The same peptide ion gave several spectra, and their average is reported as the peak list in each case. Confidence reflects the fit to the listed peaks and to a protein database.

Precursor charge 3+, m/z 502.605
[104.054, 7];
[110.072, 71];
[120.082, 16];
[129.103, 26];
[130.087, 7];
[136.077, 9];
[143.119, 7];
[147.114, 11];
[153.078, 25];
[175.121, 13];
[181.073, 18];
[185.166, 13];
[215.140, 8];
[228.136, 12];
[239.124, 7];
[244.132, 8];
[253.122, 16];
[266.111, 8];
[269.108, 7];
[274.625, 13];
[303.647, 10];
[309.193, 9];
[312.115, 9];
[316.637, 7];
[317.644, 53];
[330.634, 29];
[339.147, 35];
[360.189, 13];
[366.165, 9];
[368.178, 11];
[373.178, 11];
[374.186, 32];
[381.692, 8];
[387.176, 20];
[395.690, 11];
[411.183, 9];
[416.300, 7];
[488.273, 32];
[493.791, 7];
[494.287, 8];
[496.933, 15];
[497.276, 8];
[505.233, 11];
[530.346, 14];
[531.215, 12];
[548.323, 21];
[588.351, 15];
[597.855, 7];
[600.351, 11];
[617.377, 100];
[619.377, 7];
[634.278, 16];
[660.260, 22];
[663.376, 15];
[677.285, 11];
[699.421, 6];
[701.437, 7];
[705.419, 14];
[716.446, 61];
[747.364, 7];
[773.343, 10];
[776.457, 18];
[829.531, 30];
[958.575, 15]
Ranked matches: {"[Carbamyl]-HMVHELVSNLRK": 0.99}
Modifications: carbamylation on the N-terminus
Elemental formula: C64H108N22O18S
Monoisotopic mass: 1504.7933 Da
Protein match: Triosephosphate isomerase (tpiA, P0A858)
Taxon: Escherichia coli
What each peak is:
[104.054, 7] M immonium;
[110.072, 71] H immonium;
[120.082, 16] unknown;
[129.103, 26] y1-H2O;
[130.087, 7] y1-NH3;
[136.077, 9] unknown;
[143.119, 7] unknown;
[147.114, 11] y1;
[153.078, 25] a1;
[175.121, 13] unknown;
[181.073, 18] b1;
[185.166, 13] unknown;
[215.140, 8] unknown;
[228.136, 12] int NL;
[239.124, 7] unknown;
[244.132, 8] unknown;
[253.122, 16] unknown;
[266.111, 8] unknown;
[269.108, 7] unknown;
[274.625, 13] b4++;
[303.647, 10] unknown;
[309.193, 9] y5++;
[312.115, 9] b2;
[316.637, 7] unknown;
[317.644, 53] unknown;
[330.634, 29] unknown;
[339.147, 35] b5++;
[360.189, 13] unknown;
[366.165, 9] unknown;
[368.178, 11] int MVH;
[373.178, 11] unknown;
[374.186, 32] unknown;
[381.692, 8] unknown;
[387.176, 20] unknown;
[395.690, 11] b6++;
[411.183, 9] b3;
[416.300, 7] y3;
[488.273, 32] unknown;
[493.791, 7] unknown;
[494.287, 8] unknown;
[496.933, 15] precursor-NH3+++;
[497.276, 8] precursor-NH3+++ isotope;
[505.233, 11] unknown;
[530.346, 14] y4;
[531.215, 12] unknown;
[548.323, 21] y9++;
[588.351, 15] unknown;
[597.855, 7] y10++;
[600.351, 11] y5-NH3;
[617.377, 100] y5;
[619.377, 7] unknown;
[634.278, 16] unknown;
[660.260, 22] unknown;
[663.376, 15] y11++;
[677.285, 11] b5;
[699.421, 6] y6-NH3;
[701.437, 7] unknown;
[705.419, 14] unknown;
[716.446, 61] y6;
[747.364, 7] unknown;
[773.343, 10] unknown;
[776.457, 18] unknown;
[829.531, 30] y7;
[958.575, 15] y8

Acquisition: The material is from Escherichia coli. The fragments were produced by HCD.